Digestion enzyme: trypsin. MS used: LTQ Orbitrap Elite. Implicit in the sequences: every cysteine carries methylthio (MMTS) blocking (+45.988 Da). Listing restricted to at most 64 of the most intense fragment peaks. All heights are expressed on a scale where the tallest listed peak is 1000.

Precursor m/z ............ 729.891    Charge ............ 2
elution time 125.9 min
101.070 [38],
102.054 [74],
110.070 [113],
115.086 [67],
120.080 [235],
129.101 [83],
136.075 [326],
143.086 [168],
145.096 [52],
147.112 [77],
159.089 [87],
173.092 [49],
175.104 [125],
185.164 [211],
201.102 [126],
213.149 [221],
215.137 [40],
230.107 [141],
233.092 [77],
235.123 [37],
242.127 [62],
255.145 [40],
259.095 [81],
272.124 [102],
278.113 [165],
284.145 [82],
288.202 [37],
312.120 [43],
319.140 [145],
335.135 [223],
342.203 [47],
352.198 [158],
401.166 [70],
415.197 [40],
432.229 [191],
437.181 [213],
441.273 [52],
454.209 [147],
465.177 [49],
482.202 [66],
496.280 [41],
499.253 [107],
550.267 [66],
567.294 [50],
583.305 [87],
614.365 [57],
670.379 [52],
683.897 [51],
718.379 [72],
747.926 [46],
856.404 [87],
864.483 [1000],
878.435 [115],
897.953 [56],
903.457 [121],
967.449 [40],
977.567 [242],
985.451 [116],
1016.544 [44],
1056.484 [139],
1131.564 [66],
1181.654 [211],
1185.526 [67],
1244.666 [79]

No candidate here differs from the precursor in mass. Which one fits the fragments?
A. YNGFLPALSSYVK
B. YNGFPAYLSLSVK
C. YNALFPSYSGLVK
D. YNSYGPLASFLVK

(A)
Matches (b and y ions) = 9 for A, 6 for B, 3 for C and 3 for D.

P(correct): 90%
Annotation:
864.483 → y8+
136.075 → Imm-Y
977.567 → y9+
120.080 → Imm-F
335.135 → b3+
1181.654 → y11+
278.113 → b2+
454.209 → a4+
319.140 → int. NGF
583.305 → y5+
129.101 → y1-H2O+
147.112 → y1+
482.202 → b4+
465.177 → b4-NH3+
496.280 → y4+